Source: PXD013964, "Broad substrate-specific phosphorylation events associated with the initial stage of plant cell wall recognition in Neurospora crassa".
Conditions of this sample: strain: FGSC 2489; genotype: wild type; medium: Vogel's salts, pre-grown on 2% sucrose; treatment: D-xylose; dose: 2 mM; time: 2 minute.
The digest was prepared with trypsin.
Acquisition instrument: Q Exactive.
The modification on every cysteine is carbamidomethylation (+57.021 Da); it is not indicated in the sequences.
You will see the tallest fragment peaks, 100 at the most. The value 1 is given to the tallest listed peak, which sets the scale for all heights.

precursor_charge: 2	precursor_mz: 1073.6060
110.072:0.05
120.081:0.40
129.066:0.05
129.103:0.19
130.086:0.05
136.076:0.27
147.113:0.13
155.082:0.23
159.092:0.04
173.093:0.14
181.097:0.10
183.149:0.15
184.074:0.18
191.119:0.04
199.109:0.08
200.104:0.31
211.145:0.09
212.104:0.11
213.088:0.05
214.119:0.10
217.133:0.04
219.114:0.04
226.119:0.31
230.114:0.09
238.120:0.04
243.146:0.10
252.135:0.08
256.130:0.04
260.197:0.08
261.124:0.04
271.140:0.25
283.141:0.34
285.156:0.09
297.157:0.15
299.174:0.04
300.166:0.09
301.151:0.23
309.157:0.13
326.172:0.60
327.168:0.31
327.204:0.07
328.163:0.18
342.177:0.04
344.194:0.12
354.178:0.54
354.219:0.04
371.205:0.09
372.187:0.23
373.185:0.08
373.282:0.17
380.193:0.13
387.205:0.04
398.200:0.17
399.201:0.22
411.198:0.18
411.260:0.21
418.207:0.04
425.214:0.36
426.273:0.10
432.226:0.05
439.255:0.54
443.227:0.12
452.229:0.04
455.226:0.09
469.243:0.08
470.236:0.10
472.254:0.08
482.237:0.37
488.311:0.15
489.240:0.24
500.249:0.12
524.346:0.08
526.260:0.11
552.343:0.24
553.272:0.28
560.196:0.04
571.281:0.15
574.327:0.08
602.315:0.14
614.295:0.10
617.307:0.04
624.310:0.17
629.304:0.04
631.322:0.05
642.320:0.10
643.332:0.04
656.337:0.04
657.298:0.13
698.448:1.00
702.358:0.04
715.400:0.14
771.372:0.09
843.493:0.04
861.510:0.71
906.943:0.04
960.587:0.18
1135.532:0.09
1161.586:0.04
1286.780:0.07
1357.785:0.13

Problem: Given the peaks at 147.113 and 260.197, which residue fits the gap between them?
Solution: The spacing of 113.084 matches leucine or isoleucine (L/I), whose residue mass is 113.084.

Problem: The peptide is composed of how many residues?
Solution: Its length is 22 residues.

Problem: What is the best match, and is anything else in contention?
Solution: ATAGAAGAAFANVLVYPLDLIK, probability 90%

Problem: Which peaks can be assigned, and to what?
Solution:
147.113	y1+
260.197	y2+
373.282	y3+
488.311	y4+
698.448	y6+
861.510	y7+
960.587	y8+
1286.780	y11+
173.093	b2+
301.151	b4+
372.187	b5+
443.227	b6+
500.249	b7+
571.281	b8+
642.320	b9+
129.103	y1-H2O+
130.086	y1-NH3+
843.493	y7-H2O+
155.082	b2-H2O+
226.119	b3-H2O+
283.141	b4-H2O+
354.178	b5-H2O+
425.214	b6-H2O+
482.237	b7-H2O+
553.272	b8-H2O+
624.310	b9-H2O+
771.372	b10-H2O+
344.194	a5+
472.254	a7+
129.066	int AG
183.149	int PL-CO
191.119	int AF-CO
200.104	int AGA
211.145	int PL
212.104	int TAG-H2O
214.119	int NV
219.114	int AF
230.114	int TAG
261.124	int YP
271.140	int AGAA
285.156	int ANV
326.172	int PLD
327.204	int NVL
426.273	int NVLV
432.226	int FANV
439.255	int PLDL
552.343	int PLDLI
120.081	immonium F
136.076	immonium Y

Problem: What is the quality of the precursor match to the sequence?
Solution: m/z calculated: 1073.5990. Resulting error: +6.5 ppm.

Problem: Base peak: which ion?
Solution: The peak at m/z 698.448 comes from y6+, that is, the last 6 residues (PLDLIK), charge 1+.

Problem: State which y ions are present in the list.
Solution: y1, y2, y3, y4, y6, y7, y8 and y11.

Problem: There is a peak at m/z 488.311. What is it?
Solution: What appears at m/z 488.311 is y4+, namely the last 4 residues (DLIK), charge 1+.